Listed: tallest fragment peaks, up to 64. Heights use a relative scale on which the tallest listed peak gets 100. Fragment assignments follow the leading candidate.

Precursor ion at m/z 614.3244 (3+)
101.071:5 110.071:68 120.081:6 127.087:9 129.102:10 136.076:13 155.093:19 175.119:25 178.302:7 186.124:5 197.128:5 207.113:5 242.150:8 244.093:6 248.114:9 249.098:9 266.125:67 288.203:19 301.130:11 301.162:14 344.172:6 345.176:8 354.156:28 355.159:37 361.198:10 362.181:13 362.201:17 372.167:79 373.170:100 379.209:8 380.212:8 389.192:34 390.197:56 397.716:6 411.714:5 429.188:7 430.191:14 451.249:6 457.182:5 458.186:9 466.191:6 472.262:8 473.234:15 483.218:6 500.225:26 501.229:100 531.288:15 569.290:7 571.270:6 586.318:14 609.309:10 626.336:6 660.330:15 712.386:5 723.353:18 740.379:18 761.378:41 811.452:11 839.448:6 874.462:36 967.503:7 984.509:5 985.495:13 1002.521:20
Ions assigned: y1 +R = 175.119, y2 +I = 288.203, y4 +NE = 531.288, y5 +E = 660.330, y6 +T = 761.378, y7 +L = 874.462, y8 +Q = 1002.521, b3 +GSR = 301.162, b6 +PGK(carb) = 626.336, b7 +N = 740.379, b8 +V = 839.448, b9 +Q = 967.503, y8-H2O = 984.509, y8-NH3 = 985.495, b6-NH3 = 609.309, b7-NH3 = 723.353, b7-NH3²⁺ = 362.181, b8-NH3²⁺ = 411.714, a7 = 712.386, a8 = 811.452, Q immonium = 101.071
Peptide: GSRPGK(carb)NVQLTENEIR (prob. 90%)
Formula: C75H129N27O27 | Calculated monoisotopic mass: 1839.9551 Da | Matched intensity: 26% | Neutral mass: 1839.951 Da

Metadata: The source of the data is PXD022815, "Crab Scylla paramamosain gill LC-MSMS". The sample was taken from Scylla paramamosain. The digesting enzyme was trypsin. Spectra from Orbitrap Fusion Lumos, fragmentation method HCD.